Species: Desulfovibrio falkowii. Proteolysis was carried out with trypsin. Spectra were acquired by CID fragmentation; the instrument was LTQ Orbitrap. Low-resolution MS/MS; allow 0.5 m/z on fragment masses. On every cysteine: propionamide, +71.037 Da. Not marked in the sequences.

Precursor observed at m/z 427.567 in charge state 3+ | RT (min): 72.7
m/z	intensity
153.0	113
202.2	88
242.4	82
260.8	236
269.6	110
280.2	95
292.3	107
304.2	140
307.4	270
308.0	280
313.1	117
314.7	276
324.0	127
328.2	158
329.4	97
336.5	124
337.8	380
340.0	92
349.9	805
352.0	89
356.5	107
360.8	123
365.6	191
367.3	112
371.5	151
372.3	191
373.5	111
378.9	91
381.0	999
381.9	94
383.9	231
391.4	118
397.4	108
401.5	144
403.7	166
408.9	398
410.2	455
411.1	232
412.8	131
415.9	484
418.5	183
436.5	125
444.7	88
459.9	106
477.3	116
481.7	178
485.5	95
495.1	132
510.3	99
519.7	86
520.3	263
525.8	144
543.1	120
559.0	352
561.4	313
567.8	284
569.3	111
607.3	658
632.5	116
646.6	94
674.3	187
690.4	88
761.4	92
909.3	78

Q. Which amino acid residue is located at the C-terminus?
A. Lysine, symbol K.

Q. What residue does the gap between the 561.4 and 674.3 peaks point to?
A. The spacing comes out at 112.9. That corresponds to leucine or isoleucine (L/I), residue mass 113.1.

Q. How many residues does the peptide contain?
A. Its length is 11 residues.

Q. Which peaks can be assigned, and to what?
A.
  381.0 b7++
  607.3 y5+
  337.8 b6++
  559.0 b10-H2O++
  561.4 b5+
  567.8 b10++ or y10-H2O++
  520.3 y4+
  674.3 b6+
  304.2 y5++
  360.8 y6++
  280.2 b3-NH3+
  761.4 b7+

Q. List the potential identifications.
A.
1. KPAYTLSPFEK (99%)

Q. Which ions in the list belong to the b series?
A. b5, b6 and b7.